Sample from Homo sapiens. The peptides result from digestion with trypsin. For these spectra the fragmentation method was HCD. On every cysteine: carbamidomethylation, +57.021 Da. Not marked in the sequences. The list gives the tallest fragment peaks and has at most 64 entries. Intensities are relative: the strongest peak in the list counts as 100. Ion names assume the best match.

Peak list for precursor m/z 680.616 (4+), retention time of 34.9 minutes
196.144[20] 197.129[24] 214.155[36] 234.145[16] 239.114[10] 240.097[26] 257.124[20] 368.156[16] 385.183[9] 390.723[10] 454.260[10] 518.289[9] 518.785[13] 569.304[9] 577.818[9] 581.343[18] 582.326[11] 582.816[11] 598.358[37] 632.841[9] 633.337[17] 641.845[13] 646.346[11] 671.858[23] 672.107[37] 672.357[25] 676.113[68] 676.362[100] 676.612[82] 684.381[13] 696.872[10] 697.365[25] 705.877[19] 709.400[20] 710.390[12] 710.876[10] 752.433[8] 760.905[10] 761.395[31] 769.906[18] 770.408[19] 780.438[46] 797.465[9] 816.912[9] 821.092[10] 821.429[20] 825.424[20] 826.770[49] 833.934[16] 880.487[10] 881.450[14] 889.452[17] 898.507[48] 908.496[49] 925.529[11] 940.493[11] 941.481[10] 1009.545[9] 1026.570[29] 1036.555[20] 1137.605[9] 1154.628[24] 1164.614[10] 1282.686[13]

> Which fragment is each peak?
234.145 -> y2 | 898.507 -> y9 | 1026.570 -> y10 | 1154.628 -> y11 | 577.818 -> y11 2+ | 1282.686 -> y12 | 641.845 -> y12 2+ | 705.877 -> y13 2+ | 769.906 -> y14 2+ | 833.934 -> y15 2+ | 826.770 -> y22 3+ | 797.465 -> b7 | 925.529 -> b8 | 1009.545 -> y10-NH3 | 1137.605 -> y11-NH3 | 569.304 -> y11-NH3 2+ | 632.841 -> y12-H2O 2+ | 633.337 -> y12-NH3 2+ | 696.872 -> y13-H2O 2+ | 697.365 -> y13-NH3 2+ | 760.905 -> y14-H2O 2+ | 761.395 -> y14-NH3 2+ | 825.424 -> y15-NH3 2+ | 889.452 -> y16-NH3 2+ | 581.343 -> b5-NH3 | 709.400 -> b6-NH3 | 780.438 -> b7-NH3 | 390.723 -> b7-NH3 2+ | 908.496 -> b8-NH3 | 454.260 -> b8-H2O 2+ | 1036.555 -> b9-NH3 | 518.289 -> b9-H2O 2+ | 518.785 -> b9-NH3 2+ | 1164.614 -> b10-NH3 | 646.346 -> b11-H2O 2+ | 214.155 -> a2 | 676.113 -> parent-H2O 4+ | 676.362 -> parent-NH3 4+ | 257.124 -> internal QQ | 385.183 -> internal QQQ | 676.612 -> parent-NH3 4+ isotope | 770.408 -> y14 2+ isotope

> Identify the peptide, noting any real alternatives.
1) QISLRQAQQQQQQQQGSRPPGLSK | confident

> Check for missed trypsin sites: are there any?
Missed cleavages: 1; C-terminal to R5.

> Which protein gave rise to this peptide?
MAX gene-associated protein (MGA, Q8IWI9), residues 967 to 990.

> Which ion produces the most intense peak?
mz=676.362; ion=parent-NH3 4+; description=the whole peptide after loss of ammonia